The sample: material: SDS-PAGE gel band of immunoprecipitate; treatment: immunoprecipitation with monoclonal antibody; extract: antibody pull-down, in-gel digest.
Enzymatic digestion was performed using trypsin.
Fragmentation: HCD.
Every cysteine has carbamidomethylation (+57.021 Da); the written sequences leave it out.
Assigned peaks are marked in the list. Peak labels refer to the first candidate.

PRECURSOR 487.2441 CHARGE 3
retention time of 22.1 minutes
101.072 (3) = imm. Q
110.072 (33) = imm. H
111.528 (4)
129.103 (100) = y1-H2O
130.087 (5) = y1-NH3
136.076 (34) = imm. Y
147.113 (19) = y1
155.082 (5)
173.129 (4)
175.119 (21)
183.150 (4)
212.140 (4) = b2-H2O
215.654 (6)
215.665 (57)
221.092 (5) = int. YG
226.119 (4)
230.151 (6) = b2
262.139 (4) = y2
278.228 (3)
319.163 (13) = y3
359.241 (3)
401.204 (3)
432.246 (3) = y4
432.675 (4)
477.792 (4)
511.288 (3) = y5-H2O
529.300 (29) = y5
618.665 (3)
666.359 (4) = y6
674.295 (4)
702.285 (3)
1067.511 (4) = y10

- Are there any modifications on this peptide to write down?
  None.

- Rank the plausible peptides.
  1) TKYGSQEHPIGDK (prob. 99%)

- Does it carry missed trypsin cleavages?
  After K2; 1 in total.

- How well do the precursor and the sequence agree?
  By calculation the m/z is 487.2440, which means an error of +0.1 ppm.

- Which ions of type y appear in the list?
  y1, y2, y3, y4, y5, y6 and y10.

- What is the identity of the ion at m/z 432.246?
  At m/z 432.246 the ion is y4, which denotes the last 4 residues (IGDK), charge 1+.